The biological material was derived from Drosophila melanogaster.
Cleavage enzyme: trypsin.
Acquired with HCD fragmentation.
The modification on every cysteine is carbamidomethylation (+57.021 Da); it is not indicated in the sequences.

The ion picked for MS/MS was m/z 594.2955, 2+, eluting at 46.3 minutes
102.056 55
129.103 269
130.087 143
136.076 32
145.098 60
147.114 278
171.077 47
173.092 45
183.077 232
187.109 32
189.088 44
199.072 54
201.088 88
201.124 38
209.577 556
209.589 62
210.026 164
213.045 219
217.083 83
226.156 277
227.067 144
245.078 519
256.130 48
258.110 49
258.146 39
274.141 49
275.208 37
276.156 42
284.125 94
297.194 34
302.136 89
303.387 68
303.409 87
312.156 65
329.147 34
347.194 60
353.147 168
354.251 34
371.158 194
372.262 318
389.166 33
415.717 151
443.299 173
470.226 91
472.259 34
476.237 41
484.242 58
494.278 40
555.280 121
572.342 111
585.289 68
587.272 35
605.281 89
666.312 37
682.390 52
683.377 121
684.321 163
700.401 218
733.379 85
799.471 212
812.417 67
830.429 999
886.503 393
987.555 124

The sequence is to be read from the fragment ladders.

The precursor appears at m/z 594.2955 with charge 2+; its neutral mass is 1186.576 Da.

y ladder (C-terminus first), start = water + proton (19.018):
y1 147.114: +128.096 = K
y2 276.156: +129.042 = E
y3 347.194: +71.038 = A
y4 476.237: +129.043 = E
y5 605.281: +129.044 = E
y6 733.379: +128.098 = K
y7 830.429: +97.050 = P
The whole peptide (MH+) lies 357.15 above the last y ion, matching an open gap

Combined: <357.15>PKEEAEK. These steps give only the mass of each gap.

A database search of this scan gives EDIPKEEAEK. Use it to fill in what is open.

- EDI: calculated 357.154, observed 357.15
Peptide mass: 1186.572 Da (calculated).

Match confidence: 99%
Peak labels: 147.114 y1; 276.156 y2; 347.194 y3; 476.237 y4; 605.281 y5; 733.379 y6; 830.429 y7; 415.717 y7^2; 472.259 y8^2; 245.078 b2; 129.103 y1-H2O; 130.087 y1-NH3; 258.146 y2-H2O; 587.272 y5-H2O; 812.417 y7-H2O; 227.067 b2-H2O; 102.056 a1; 217.083 a2; 585.289 prec-H2O^2; 484.242 internal PKEE; 555.280 internal PKEEA; 684.321 internal PKEEAE